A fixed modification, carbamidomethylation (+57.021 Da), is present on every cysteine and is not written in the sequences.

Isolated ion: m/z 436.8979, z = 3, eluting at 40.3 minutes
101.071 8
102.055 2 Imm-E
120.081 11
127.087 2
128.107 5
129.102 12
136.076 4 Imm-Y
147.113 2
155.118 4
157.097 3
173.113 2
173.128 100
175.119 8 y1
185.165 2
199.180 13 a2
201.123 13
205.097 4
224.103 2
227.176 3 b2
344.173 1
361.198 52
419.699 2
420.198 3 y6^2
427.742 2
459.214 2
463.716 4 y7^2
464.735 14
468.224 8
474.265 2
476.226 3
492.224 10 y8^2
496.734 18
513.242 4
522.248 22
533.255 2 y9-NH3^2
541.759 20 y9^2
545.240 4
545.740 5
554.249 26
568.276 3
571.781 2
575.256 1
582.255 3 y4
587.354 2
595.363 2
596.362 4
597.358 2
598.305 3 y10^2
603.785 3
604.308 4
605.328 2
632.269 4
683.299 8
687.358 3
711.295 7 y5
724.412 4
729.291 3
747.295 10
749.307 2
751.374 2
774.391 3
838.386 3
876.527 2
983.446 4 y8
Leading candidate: IIVGSKEEYDR - tentative; or LIVGSKEEYDR - tentative
I/L variants: identical fragment masses.
Precursor neutral mass: 1307.672 Da

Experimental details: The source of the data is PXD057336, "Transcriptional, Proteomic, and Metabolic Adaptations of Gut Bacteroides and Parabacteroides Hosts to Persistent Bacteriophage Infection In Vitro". The protease used was trypsin. Instrument and fragmentation method: Orbitrap Exploris 480, HCD.